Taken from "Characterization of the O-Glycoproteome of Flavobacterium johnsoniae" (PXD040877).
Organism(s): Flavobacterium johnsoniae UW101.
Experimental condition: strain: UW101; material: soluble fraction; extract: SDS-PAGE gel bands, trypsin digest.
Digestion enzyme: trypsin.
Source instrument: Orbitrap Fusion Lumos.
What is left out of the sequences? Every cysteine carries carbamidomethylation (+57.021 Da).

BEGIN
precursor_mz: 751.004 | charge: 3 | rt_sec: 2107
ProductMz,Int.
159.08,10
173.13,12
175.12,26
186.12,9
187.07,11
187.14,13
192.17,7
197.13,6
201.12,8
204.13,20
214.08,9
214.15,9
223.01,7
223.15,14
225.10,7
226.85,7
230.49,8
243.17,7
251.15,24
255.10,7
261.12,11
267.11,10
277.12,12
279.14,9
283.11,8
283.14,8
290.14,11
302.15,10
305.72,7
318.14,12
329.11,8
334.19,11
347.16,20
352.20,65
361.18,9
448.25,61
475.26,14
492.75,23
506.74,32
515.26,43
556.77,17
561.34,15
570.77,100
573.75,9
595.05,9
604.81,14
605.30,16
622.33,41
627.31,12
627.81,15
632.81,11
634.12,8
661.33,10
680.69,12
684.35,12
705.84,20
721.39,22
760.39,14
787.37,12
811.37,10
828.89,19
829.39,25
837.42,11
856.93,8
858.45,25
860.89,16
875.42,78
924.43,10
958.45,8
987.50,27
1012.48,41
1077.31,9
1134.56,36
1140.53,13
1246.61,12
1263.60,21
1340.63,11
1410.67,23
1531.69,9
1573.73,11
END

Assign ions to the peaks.
175.12 is y1; 290.14 is y2; 347.16 is y3; 475.26 is y4; 622.33 is y5; 721.39 is y6; 858.45 is y7; 987.50 is y8; 1134.56 is y9; 1263.60 is y10; 1410.67 is y11; 705.84 is y11++; 1573.73 is y12; 787.37 is y12++; 860.89 is y13++; 187.07 is b2; 605.30 is y5-NH3; 352.20 is y6-H2O++; 828.89 is y13-CH4SO++; 159.08 is a2; 829.39 is y13-CH4SO++ 13C

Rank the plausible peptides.
ADSGSIM[Oxidation]YFEFEHVFKGDR
Confidence: 0.99
Not ruled out: none

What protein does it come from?
Uncharacterized protein (Fjoh_2155, A5FHY5), residues 79 to 97.